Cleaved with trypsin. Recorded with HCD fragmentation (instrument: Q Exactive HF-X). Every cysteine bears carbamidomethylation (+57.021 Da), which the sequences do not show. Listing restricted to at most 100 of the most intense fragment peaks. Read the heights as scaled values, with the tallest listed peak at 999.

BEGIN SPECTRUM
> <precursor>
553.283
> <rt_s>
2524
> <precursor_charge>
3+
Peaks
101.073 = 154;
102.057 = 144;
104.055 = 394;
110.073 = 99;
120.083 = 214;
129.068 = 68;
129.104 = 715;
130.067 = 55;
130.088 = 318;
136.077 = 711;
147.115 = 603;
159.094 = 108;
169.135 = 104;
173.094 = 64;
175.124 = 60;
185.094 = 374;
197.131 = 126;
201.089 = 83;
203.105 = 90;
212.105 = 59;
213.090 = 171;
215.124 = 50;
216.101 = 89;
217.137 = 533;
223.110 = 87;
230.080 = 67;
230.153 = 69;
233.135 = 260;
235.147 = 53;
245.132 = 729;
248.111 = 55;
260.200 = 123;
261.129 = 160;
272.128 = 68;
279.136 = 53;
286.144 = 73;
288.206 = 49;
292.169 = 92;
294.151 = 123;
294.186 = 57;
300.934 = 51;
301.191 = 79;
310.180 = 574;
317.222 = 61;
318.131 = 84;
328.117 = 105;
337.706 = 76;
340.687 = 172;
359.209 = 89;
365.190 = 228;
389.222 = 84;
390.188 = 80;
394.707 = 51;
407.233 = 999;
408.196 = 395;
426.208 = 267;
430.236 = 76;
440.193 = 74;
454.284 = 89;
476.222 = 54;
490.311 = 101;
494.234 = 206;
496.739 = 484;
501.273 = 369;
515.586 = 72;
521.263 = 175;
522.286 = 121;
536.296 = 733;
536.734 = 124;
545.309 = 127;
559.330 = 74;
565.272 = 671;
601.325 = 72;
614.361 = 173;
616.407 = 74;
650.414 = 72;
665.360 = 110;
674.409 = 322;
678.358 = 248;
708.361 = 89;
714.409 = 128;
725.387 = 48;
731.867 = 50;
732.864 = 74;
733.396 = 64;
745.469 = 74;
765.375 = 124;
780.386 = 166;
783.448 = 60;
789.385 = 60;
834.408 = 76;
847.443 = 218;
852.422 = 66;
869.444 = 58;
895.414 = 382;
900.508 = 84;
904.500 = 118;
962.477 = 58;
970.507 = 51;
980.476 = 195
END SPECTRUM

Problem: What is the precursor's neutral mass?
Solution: 1656.827 Da [(m/z − 1.00728) × 3].

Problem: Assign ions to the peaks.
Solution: 147.115 (y1 +K), 294.151 (y2 +M[+15.9949]), 365.190 (y3 +A), 494.234 (y4 +E), 565.272 (y5 +A), 678.358 (y6 +I), 708.361 (b5), 852.422 (b7 +GS), 980.476 (b8 +Q), 129.104 (y1-H2O), 130.088 (y1-NH3), 230.153 (y2-CH4SO), 301.191 (y3-CH4SO), 430.236 (y4-CH4SO), 476.222 (y4-H2O), 501.273 (y5-CH4SO), 614.361 (y6-CH4SO), 789.385 (y7-NH3), 394.707 (y7-H2O²⁺), 834.408 (b7-H2O), 272.128 (internal AEA), 101.073 (immonium Q), 102.057 (immonium E), 104.055 (immonium M), 136.077 (immonium Y), 159.094 (immonium W)

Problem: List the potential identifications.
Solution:
1) KVMWYGSQIAEAM[+15.9949]K	99%
Another precursor seems to contribute: DPDDEEFLK (2+), giving 213.090 (b2), 260.200 (y2), 328.117 (b3), 665.360 (y5), 780.386 (y6), 895.414 (y7)